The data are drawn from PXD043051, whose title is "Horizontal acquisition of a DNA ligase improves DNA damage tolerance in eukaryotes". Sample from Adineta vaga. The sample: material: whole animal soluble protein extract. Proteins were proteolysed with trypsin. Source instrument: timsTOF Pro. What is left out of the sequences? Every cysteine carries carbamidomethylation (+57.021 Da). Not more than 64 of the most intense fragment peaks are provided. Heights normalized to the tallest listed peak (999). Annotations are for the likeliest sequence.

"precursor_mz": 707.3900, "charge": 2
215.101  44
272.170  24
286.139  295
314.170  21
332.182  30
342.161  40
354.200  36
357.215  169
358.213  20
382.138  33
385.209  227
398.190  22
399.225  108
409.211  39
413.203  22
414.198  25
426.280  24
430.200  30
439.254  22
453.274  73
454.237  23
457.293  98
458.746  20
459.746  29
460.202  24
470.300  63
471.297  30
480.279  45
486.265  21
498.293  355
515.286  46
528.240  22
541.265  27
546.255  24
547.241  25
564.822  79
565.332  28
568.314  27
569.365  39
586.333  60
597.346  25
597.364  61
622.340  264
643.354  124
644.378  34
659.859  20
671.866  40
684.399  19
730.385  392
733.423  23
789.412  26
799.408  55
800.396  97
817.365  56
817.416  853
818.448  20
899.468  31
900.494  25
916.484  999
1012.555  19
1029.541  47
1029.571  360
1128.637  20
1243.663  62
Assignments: 215.101 (int. VD), 272.170 (y2), 286.139 (b3), 314.170 (int. VDV), 357.215 (a4), 385.209 (b4), 409.211 (y8^2+), 457.293 (y4), 458.746 (y9^2+), 470.300 (a5), 480.279 (b5-18), 498.293 (b5), 515.286 (y10^2+), 564.822 (y11^2+), 568.314 (y5-18), 569.365 (a6), 586.333 (y5), 597.364 (b6), 622.340 (y12^2+), 643.354 (y6), 671.866 (y13^2+), 684.399 (b7), 730.385 (y7), 799.408 (y8-18), 800.396 (y8-17), 817.416 (y8), 899.468 (y9-17), 916.484 (y9), 1012.555 (y10-17), 1029.571 (y10), 1128.637 (y11), 1243.663 (y12)
Candidate: AVDVLVSSGEGKPR
Chance of being right: 99%
Molecular formula: C60H104N18O21 | Cleavages seen: 11 of 13 | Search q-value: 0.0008 | Measured neutral mass: 1412.765 Da